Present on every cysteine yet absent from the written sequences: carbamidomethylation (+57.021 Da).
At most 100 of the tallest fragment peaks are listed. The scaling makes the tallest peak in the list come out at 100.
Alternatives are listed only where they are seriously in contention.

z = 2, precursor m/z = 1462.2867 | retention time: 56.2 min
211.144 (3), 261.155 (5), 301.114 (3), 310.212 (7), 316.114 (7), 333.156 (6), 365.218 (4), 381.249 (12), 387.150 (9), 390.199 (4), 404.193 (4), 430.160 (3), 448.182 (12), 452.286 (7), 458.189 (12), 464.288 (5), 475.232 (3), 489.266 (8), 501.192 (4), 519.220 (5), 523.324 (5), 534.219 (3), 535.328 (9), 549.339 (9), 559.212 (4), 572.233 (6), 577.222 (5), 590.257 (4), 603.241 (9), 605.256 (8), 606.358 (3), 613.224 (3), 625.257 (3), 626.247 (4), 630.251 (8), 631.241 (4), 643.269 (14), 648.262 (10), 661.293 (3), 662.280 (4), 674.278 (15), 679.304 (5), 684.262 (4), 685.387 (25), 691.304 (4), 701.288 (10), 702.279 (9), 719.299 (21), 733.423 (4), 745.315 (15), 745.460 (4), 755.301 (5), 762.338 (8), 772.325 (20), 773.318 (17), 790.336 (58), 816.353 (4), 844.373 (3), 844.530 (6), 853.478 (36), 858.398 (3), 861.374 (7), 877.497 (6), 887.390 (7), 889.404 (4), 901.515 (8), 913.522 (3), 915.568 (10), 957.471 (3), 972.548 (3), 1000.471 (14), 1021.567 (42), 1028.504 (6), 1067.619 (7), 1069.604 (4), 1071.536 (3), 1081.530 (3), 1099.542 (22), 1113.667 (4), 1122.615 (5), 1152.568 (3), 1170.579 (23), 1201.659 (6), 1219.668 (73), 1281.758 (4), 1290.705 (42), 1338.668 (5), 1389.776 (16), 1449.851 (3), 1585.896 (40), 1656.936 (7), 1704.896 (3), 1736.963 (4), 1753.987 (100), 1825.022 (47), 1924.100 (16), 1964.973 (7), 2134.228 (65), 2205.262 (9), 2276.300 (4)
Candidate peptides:
1) FGQDEAAAPIVAPAPVVAPTPAPAPVVENK 0.99
Modified residues: none
Molecular formula: C134H211N33O40
Calculated mass: 2922.5491 Da
Matched intensity: 79%
Bonds covered: 22 of 29
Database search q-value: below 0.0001
Protein's organism: Photorhabdus laumondii
Measured neutral mass: 2922.559 Da
Interpreted peaks:
m/z 211.144: int(PI)
m/z 261.155: y2
m/z 301.114: int(GQD)
m/z 310.212: int(PIV)
m/z 316.114: int(DEA)
m/z 333.156: b3
m/z 365.218: int(PAPV)
m/z 381.249: int(APIV)
m/z 387.150: int(DEAA)
m/z 390.199: y3
m/z 430.160: int(GQDE)
m/z 448.182: b4
m/z 464.288: int(PAPVV)
m/z 489.266: y4
m/z 535.328: int(PAPVVA)
m/z 549.339: int(PIVAPA)
m/z 559.212: b5-H2O
m/z 577.222: b5
m/z 630.251: b6-H2O
m/z 631.241: b6-NH3
m/z 648.262: b6
m/z 685.387: y6
m/z 691.304: a7
m/z 701.288: b7-H2O
m/z 702.279: b7-NH3
m/z 719.299: b7
m/z 762.338: a8
m/z 772.325: b8-H2O
m/z 773.318: b8-H2O M+1
m/z 790.336: b8
m/z 853.478: y8
m/z 877.497: y18^2
m/z 887.390: b9
m/z 1000.471: b10
m/z 1021.567: y10
m/z 1067.619: y22^2
m/z 1071.536: a11
m/z 1081.530: b11-H2O
m/z 1099.542: b11
m/z 1122.615: y11
m/z 1152.568: b12-H2O
m/z 1170.579: b12
m/z 1201.659: y12-H2O
m/z 1219.668: y12
m/z 1290.705: y13
m/z 1338.668: b14
m/z 1389.776: y14
m/z 1585.896: y16
m/z 1656.936: y17
m/z 1704.896: b18
m/z 1736.963: y18-NH3
m/z 1753.987: y18
m/z 1825.022: y19
m/z 1924.100: y20
m/z 2134.228: y22
m/z 2205.262: y23
m/z 2276.300: y24

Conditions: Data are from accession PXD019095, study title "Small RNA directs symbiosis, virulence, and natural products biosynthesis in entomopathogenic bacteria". Source organism: Photorhabdus laumondii. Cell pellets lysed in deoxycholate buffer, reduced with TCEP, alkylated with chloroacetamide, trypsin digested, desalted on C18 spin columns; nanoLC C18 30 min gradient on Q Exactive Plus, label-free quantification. Proteolytic enzyme: trypsin.